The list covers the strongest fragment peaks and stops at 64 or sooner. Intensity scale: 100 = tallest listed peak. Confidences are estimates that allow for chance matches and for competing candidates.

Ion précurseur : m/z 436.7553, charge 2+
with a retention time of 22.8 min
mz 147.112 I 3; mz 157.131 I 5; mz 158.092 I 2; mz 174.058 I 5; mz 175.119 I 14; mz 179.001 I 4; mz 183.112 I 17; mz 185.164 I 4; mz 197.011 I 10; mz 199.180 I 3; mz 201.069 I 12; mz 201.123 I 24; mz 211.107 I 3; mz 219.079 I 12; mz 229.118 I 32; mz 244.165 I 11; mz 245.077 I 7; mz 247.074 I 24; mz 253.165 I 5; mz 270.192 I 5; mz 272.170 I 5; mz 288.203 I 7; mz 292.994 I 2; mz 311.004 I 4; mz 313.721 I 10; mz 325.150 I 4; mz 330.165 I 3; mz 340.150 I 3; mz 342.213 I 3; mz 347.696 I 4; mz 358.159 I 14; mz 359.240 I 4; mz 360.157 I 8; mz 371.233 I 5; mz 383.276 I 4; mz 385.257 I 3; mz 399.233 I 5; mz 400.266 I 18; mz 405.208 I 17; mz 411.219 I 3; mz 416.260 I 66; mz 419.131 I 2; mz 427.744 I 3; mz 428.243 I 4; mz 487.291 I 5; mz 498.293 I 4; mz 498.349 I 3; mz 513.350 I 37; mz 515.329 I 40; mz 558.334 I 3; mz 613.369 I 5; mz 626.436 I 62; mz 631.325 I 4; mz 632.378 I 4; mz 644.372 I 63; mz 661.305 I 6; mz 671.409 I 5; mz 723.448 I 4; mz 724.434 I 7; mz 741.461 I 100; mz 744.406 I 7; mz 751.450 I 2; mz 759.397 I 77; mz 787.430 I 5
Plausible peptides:
1. MDLIRPK - 0.99
Elemental formula: C38H69N11O10S
Calculated monoisotopic mass: 871.4950 Da
Share of listed intensity explained: 37%
Bonds covered: 6 of 6
Precursor neutral mass: 871.496 Da
Identified fragments:
741.461  y6
626.436  y5
513.350  y4
247.074  b2
400.266  y3
219.079  a2
244.165  y2
313.721  y5++
360.157  b3
724.434  y6-NH3
371.233  y6++
428.243  prec-NH3++
723.448  y6-H2O
383.276  int LIR
147.112  y1
427.744  prec-H2O++
Likely interfering peptide: LDEVGAIR (2+), giving y1 175.119, b2 229.118, y2 288.203, b3 358.159, y3 359.240, y4 416.260, y5 515.329, y6 644.372, y7 759.397

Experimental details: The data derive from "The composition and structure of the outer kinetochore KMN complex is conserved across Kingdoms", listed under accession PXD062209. Sample: Arabidopsis thaliana. Proteins were digested with trypsin. The data come from Q Exactive.